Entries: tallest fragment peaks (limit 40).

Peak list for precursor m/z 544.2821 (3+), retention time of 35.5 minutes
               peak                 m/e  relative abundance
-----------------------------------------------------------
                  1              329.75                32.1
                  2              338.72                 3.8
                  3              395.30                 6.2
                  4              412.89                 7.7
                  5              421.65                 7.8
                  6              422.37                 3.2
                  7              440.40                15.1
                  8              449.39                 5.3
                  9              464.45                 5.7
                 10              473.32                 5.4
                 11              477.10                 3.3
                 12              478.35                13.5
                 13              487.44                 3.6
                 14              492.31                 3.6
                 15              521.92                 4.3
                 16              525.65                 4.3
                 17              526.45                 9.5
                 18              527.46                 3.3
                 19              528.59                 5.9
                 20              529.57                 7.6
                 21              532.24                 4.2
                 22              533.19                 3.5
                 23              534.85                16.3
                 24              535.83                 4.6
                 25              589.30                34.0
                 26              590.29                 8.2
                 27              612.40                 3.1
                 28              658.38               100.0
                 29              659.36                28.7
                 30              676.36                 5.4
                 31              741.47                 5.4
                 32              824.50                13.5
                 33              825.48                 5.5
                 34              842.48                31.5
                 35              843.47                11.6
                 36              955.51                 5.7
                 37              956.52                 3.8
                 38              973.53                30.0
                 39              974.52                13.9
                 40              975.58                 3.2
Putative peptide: KLQLEETMPS(-h2o)PYGR - good
Molecular formula: C72H115N19O22S
Precursor mass error: +3.7 ppm
Cleavages seen: 5 of 13
Protein's organism: Homo sapiens
Neutral mass: 1629.824 Da
Residues the ladder does not order: K1-E5, P9-S10, P11-R14
Assigned peaks: {"492.31": "y4", "658.38": "y6", "329.75": "y6^2", "612.40": "b5", "741.47": "b6", "842.48": "b7", "973.53": "b8", "487.44": "b8^2", "824.50": "b7-H2O", "955.51": "b8-H2O", "478.35": "b8-H2O^2", "659.36": "y6+i", "843.47": "b7+i", "974.52": "b8+i"}

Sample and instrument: Sample organism: Homo sapiens. Experimental condition: strain: HEK293 (protein source); material: recombinant deubiquitinated TOP2B protein, gel band; method: nano C18 LC-MS/MS, LTQ-Orbitrap Velos Pro, CID top-10. The protease used was trypsin. Fragmentation: CID. Low-resolution MS/MS; allow 0.5 m/z on fragment masses.